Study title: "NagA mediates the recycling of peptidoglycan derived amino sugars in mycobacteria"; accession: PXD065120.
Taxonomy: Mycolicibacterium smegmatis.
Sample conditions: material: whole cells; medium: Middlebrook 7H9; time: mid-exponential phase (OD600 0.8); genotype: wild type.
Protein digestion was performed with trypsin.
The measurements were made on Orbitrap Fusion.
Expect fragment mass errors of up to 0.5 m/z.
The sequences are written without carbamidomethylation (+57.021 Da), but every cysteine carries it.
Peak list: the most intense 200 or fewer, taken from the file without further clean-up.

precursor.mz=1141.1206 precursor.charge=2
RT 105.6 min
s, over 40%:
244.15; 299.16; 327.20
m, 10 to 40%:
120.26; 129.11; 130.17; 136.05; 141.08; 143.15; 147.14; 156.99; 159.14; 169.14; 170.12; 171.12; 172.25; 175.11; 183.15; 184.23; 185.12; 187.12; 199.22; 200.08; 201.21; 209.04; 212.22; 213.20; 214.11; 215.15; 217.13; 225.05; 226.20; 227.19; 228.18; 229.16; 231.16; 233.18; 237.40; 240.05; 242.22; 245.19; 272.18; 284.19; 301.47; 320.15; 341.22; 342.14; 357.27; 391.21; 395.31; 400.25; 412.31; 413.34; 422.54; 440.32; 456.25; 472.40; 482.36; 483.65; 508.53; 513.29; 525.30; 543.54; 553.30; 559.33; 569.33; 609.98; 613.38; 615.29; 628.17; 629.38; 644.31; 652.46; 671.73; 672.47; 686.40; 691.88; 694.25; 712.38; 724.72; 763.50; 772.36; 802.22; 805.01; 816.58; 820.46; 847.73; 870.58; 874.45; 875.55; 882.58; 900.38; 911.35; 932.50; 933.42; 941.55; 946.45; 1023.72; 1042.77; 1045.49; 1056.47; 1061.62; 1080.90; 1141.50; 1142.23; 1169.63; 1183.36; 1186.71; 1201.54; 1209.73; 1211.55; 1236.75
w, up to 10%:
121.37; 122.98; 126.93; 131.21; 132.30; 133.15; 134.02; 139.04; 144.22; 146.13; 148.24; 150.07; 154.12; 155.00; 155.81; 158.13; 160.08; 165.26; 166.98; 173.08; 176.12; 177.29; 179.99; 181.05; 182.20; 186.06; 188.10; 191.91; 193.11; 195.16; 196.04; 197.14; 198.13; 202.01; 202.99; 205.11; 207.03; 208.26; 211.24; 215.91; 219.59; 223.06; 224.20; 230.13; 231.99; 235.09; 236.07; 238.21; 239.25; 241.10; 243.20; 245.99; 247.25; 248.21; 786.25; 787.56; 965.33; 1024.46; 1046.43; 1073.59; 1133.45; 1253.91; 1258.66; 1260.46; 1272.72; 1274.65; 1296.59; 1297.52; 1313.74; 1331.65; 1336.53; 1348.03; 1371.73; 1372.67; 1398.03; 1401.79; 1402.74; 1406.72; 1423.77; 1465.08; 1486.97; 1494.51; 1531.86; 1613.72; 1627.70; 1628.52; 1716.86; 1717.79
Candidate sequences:
1. GLGVLIDAVFNHLGPSGNYLPK: 99%
PTMs: none
Elemental formula: C106H165N27O29
Mass error: -0.0 ppm
Intensity explained: 25%
Bond coverage: 12 of 21
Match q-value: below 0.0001
Protein match: Malto-oligosyltrehalose trehalohydrolase (treZ, I7G8P5)
Residues: 174-195
Protein's organism: Mycolicibacterium smegmatis
Precursor neutral mass: 2280.227 Da
Order not shown by the fragments: G1-L2, D7-F10, N11-H12, P15-Y19
Marked peaks: 129.11 = y1-H2O, 136.05 = imm. Y, 143.15 = a2, 147.14 = y1, 154.12 = b2-NH3, 171.12 = b2, 226.20 = y2-H2O, 228.18 = b3, 244.15 = y2, 299.16 = a4, 327.20 = b4, 357.27 = y3, 412.31 = a5, 440.32 = b5, 525.30 = a6, 553.30 = b6, 820.46 = b9-H2O, 875.55 = y8, 932.50 = y9, 933.42 = y9 iso1, 1045.49 = y10, 1236.75 = b12, 1296.59 = y12, 1406.72 = b14, 1486.97 = b15-NH3